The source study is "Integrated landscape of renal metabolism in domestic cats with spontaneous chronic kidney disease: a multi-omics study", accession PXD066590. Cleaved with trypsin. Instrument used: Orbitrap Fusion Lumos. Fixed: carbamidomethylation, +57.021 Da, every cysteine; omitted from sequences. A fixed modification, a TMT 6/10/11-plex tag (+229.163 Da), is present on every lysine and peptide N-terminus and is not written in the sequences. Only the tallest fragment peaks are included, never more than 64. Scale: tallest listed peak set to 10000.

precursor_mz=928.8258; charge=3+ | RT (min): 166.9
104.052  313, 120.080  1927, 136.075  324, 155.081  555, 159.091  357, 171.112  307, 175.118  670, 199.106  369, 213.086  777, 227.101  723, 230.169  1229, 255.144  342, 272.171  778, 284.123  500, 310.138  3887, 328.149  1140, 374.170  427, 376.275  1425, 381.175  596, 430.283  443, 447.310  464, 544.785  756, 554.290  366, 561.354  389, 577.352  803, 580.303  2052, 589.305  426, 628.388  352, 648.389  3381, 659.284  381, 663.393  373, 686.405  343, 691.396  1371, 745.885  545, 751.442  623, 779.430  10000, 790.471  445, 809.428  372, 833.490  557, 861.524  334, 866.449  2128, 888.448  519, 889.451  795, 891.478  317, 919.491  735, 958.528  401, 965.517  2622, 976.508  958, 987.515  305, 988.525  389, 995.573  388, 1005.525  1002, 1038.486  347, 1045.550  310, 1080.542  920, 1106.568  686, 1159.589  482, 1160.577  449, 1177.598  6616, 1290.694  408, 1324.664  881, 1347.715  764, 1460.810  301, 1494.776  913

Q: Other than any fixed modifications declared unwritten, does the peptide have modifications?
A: No modifications to list.

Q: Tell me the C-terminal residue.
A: Residue: arginine (R).

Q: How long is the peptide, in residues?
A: The peptide is 24 residues long.

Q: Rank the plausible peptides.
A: SLFAMPETAIGLFPDVGGGYFLPR [99%]

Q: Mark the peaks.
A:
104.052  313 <imm. M>, 120.080  1927 <imm. F>, 136.075  324 <imm. Y>, 155.081  555 <?>, 159.091  357 <?>, 171.112  307 <int(IG)>, 175.118  670 <y1>, 199.106  369 <int(PE-CO)>, 213.086  777 <int(PD)>, 227.101  723 <int(PE)>, 230.169  1229 <tag ion>, 255.144  342 <y2-NH3>, 272.171  778 <y2>, 284.123  500 <?>, 310.138  3887 <int(PET-H2O)>, 328.149  1140 <int(PET)>, 374.170  427 <?>, 376.275  1425 <?>, 381.175  596 <?>, 430.283  443 <b2>, 447.310  464 <?>, 544.785  756 <?>, 554.290  366 <?>, 561.354  389 <?>, 577.352  803 <b3>, 580.303  2052 <?>, 589.305  426 <y11++>, 628.388  352 <?>, 648.389  3381 <b4>, 659.284  381 <?>, 663.393  373 <?>, 686.405  343 <?>, 691.396  1371 <?>, 745.885  545 <?>, 751.442  623 <?>, 779.430  10000 <b5>, 790.471  445 <?>, 809.428  372 <y7>, 833.490  557 <?>, 861.524  334 <?>, 866.449  2128 <y8>, 888.448  519 <?>, 889.451  795 <?>, 891.478  317 <?>, 919.491  735 <?>, 958.528  401 <?>, 965.517  2622 <y9>, 976.508  958 <?>, 987.515  305 <b7-H2O>, 988.525  389 <?>, 995.573  388 <?>, 1005.525  1002 <b7>, 1038.486  347 <?>, 1045.550  310 <?>, 1080.542  920 <y10>, 1106.568  686 <b8>, 1159.589  482 <b9-H2O>, 1160.577  449 <y11-NH3>, 1177.598  6616 <b9>, 1290.694  408 <b10>, 1324.664  881 <y12>, 1347.715  764 <b11>, 1460.810  301 <?>, 1494.776  913 <y14>

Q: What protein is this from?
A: 3-hydroxyisobutyryl-CoA hydrolase (HIBCH, A0ABI7ZCK7), residues 163 to 186.

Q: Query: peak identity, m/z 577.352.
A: Identity of m/z 577.352: b3 - the first 3 residues (SLF), charge 1+.